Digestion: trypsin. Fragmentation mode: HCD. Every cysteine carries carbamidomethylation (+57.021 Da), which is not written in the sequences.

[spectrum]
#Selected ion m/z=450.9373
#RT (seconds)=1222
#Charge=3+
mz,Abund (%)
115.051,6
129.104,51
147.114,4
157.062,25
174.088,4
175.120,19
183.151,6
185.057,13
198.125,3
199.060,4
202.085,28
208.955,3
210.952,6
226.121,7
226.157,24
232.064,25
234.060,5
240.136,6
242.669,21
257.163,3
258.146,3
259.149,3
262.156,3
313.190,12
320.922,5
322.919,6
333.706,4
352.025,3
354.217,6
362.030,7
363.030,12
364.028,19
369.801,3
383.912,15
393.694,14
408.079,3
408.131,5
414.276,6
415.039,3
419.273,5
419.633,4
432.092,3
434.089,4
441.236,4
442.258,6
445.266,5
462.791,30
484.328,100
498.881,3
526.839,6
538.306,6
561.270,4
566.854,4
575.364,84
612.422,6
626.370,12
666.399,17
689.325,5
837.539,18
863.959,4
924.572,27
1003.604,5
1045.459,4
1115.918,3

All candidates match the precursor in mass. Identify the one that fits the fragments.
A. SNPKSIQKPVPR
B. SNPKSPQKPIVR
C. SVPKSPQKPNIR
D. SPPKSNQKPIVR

B, sequence SNPKSPQKPIVR. In terms of matched b and y ions, the counts are 9 for A, 11 for B, 1 for C and 4 for D.

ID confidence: high
Interpreted peaks: 175.120 [y1], 484.328 [y4], 242.669 [y4²⁺], 612.422 [y5], 837.539 [y7], 419.273 [y7²⁺], 924.572 [y8], 462.791 [y8²⁺], 526.839 [y9²⁺], 575.364 [y10²⁺], 383.912 [y10³⁺], 202.085 [b2], 257.163 [y2-NH3], 566.854 [y10-NH3²⁺], 185.057 [b2-NH3], 174.088 [a2], 445.266 [precursor-NH3³⁺], 198.125 [internal PQ-CO], 226.121 [internal PQ], 226.157 [internal PK], 313.190 [internal PKS], 354.217 [internal PQK], 538.306 [internal PKSPQ], 666.399 [internal PKSPQK]